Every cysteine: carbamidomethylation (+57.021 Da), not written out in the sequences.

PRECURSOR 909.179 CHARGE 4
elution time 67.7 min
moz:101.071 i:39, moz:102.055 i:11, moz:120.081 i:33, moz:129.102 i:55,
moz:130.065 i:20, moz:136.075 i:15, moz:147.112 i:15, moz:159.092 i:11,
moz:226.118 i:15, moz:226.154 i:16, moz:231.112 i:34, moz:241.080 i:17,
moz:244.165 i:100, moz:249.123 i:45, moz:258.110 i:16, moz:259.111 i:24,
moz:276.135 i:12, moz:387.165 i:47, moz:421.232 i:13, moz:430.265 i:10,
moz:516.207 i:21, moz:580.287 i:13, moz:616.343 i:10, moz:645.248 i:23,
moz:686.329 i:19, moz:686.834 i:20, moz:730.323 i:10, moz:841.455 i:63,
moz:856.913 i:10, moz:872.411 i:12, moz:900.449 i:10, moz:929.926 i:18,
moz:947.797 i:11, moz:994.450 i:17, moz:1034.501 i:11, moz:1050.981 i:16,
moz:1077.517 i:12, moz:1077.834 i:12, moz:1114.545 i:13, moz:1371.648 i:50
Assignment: EFQEEMAALKENLLEDDKEPCCLPQWSVPK
How sure: 90%
Elemental formula: C158H245N39O53S3
Theoretical neutral mass: 3632.6837 Da
Bonds covered: 10 of 29
From protein: Polyamine-modulated factor 1-binding protein 1 (PMFBP1, Q8TBY8)
Residues: 845-874
Protein's organism: Homo sapiens
Order not shown by the fragments: E1-L13, D17-E19, P20-L23, P24-Q25, S27-V28
Identified fragments:
moz:101.071 i:39 annotation:immonium Q, moz:102.055 i:11 annotation:a1+, moz:120.081 i:33 annotation:immonium F, moz:129.102 i:55 annotation:y1-H2O+,
moz:130.065 i:20 annotation:unassigned, moz:136.075 i:15 annotation:unassigned, moz:147.112 i:15 annotation:y1+, moz:159.092 i:11 annotation:immonium W,
moz:226.118 i:15 annotation:int PQ, moz:226.154 i:16 annotation:y2-H2O+, moz:231.112 i:34 annotation:unassigned, moz:241.080 i:17 annotation:unassigned,
moz:244.165 i:100 annotation:y2+, moz:249.123 i:45 annotation:a2+, moz:258.110 i:16 annotation:int QE, moz:259.111 i:24 annotation:unassigned,
moz:276.135 i:12 annotation:int FQ, moz:387.165 i:47 annotation:b3-H2O+, moz:421.232 i:13 annotation:y7++, moz:430.265 i:10 annotation:y4+,
moz:516.207 i:21 annotation:b4-H2O+, moz:580.287 i:13 annotation:unassigned, moz:616.343 i:10 annotation:y5+, moz:645.248 i:23 annotation:b5-H2O+,
moz:686.329 i:19 annotation:y11++, moz:686.834 i:20 annotation:y11++ iso1, moz:730.323 i:10 annotation:unassigned, moz:841.455 i:63 annotation:y7+,
moz:856.913 i:10 annotation:unassigned, moz:872.411 i:12 annotation:y14++, moz:900.449 i:10 annotation:unassigned, moz:929.926 i:18 annotation:y15++,
moz:947.797 i:11 annotation:unassigned, moz:994.450 i:17 annotation:y16++, moz:1034.501 i:11 annotation:unassigned, moz:1050.981 i:16 annotation:y17++,
moz:1077.517 i:12 annotation:unassigned, moz:1077.834 i:12 annotation:unassigned, moz:1114.545 i:13 annotation:unassigned, moz:1371.648 i:50 annotation:y11+

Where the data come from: organism=Homo sapiens. Sample conditions: material: ejaculated spermatozoa. Proteins were digested with trypsin. Fragmented by HCD.